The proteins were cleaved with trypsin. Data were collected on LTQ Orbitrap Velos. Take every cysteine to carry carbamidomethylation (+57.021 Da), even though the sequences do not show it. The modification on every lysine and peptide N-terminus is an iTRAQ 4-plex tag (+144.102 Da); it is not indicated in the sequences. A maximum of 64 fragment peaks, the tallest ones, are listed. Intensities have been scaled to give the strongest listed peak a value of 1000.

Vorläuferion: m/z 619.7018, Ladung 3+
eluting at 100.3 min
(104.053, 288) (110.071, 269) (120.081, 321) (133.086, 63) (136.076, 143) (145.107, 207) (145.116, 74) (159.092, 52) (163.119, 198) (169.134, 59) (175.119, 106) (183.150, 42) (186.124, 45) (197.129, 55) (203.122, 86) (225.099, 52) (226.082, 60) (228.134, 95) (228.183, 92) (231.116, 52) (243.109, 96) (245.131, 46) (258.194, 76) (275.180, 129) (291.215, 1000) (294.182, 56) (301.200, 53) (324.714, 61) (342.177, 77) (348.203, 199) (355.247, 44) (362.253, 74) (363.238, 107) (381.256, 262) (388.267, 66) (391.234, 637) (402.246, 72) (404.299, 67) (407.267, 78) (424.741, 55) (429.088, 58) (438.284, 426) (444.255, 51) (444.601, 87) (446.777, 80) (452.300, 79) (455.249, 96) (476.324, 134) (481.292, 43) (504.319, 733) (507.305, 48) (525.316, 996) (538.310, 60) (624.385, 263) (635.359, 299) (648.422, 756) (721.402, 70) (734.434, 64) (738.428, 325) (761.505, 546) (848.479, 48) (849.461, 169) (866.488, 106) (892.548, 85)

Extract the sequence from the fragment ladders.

The precursor at m/z 619.7018, charge 3+, has a neutral mass of 1856.084 Da.

The y ladder begins at 19.018 (water plus a proton) and is read from the C-terminus:
y1 291.215: +272.197 = K(+144.10)
y2 438.284: +147.069 = F
y3 525.316: +87.032 = S
y4 624.385: +99.069 = V
y5 738.428: +114.043 = N
y6 866.488: +128.060 = Q
Whole peptide (MH+) minus the last y ion: 990.60 = a gap, left open

In the b series, reading runs from the N-terminus and begins at a proton (1.007):
b1 258.194: +257.187 = L/I with the terminal +144.10
b2 355.247: +97.053 = P
b3 452.300: +97.053 = P
b5 648.422: +196.122 = perhaps P + V (order unknown)
b6 761.505: +113.083 = L/I
b7 892.548: +131.043 = M

b 892.548 plus y 866.488 differs from the neutral mass plus two protons by 99.06 = V

Reading, N- to C-terminus: LPP<196.122>LMVQNVSFK (unresolved stretches are given as masses). Mass does not tell L from I, so L stands for either.

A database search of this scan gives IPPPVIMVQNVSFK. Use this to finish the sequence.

196.122 = PV (calculated 196.121)
Its calculated mass is 1856.084 Da, and the precursor gives 1856.084.

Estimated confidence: 0.99
Fragment ions: imm(M) at 104.05 | imm(F) at 120.08 | whole tag at 145.11 | int PV-CO at 169.13 | int PV at 197.13 | int MV-CO at 203.12 | int VQ at 228.13 | int MV at 231.12 | int QN at 243.11 | int IM at 245.13 | b1 at 258.19 | y1 at 291.22 | int PPV at 294.18 | int VQN at 342.18 | b2 at 355.25 | int PPPV at 391.23 | int PPVI at 407.27 | y6-H2O++ at 424.74 | y2 at 438.28 | b3 at 452.30 | int PPPVI at 504.32 | y3-H2O at 507.31 | y3 at 525.32 | int PPVIM at 538.31 | y4 at 624.39 | int PPPVIM at 635.36 | b5 at 648.42 | y5-NH3 at 721.40 | y5 at 738.43 | b6 at 761.51 | y6-H2O at 848.48 | y6-NH3 at 849.46 | y6 at 866.49 | b7 at 892.55